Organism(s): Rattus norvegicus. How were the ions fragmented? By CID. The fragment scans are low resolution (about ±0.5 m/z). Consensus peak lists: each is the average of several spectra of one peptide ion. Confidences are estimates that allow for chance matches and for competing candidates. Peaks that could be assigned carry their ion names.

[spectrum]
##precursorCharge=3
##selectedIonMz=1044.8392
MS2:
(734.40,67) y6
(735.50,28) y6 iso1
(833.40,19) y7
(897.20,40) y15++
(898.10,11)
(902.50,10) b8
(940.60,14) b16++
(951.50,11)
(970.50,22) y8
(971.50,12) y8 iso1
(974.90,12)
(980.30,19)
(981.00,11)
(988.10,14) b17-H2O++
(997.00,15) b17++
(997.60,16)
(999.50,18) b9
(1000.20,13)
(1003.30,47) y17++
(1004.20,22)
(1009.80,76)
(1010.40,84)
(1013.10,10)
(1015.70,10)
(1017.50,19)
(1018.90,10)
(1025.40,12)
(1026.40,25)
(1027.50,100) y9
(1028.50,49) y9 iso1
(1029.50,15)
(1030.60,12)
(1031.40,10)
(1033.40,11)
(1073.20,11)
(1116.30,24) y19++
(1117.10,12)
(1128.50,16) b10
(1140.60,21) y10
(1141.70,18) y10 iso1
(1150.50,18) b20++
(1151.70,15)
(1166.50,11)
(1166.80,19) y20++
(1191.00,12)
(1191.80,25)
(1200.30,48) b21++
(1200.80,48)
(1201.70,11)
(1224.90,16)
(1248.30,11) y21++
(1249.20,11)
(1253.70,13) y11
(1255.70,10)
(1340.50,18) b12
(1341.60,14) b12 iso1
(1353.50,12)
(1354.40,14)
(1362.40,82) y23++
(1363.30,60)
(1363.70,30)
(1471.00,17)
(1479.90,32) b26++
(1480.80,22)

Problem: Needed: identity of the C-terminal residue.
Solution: Arginine, symbol R.

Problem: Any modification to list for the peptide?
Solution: Yes. Modification entry: carbamidomethylation on C14.

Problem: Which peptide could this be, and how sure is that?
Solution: {"HGSKPMYTPEPDIC[Carbamidomethyl]HELLGHVPLFSDR": 0.99}

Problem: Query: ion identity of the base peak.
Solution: m/z 1027.50 is due to y9, that is, the last 9 residues (GHVPLFSDR), charge 1+.

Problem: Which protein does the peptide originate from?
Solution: Phenylalanine-4-hydroxylase (Pah, P04176), residues 271 to 297.